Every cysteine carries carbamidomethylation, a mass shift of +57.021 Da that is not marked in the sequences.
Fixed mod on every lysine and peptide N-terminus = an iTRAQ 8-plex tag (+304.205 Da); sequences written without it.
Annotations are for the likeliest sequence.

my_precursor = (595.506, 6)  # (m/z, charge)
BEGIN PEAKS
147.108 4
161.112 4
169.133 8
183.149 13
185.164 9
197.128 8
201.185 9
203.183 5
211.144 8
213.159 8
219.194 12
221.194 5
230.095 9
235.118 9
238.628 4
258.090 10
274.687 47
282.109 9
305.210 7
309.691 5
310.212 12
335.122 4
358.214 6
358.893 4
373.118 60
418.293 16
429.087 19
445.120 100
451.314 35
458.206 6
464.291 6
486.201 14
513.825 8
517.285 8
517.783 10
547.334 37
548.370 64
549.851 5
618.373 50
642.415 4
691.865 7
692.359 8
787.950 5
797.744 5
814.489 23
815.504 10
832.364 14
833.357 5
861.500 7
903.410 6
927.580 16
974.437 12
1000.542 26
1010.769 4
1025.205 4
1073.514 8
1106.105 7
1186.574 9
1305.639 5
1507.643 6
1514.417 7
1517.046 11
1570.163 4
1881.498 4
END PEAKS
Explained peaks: 274.69 -> y2^2+, 305.21 -> cleaved tag, 310.21 -> internal PVL, 373.12 -> internal PCD, 418.29 -> b1, 451.31 -> y1, 486.20 -> internal LPCD, 517.29 -> y6^2+, 547.33 -> b2, 548.37 -> y2, 618.37 -> b3, 814.49 -> b5, 815.50 -> b5 iso1, 927.58 -> b6, 1000.54 -> b16^2+
Best match: LEAPVLVAAPHSTFFDPIVLLPCDLPK (confidence 90%)
PTMs: only the fixed ones; Formula: C154[13C]14H267N37[15N]2O43S; Theoretical neutral mass: 3567.0036 Da; Bonds covered: 9 of 26; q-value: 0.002

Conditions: organism=Rattus rattus. Sample details: material: INS-1E insulinoma cells; strain: INS-1E. The sample was digested using trypsin. Instrument = LTQ Orbitrap Velos; fragmentation = HCD.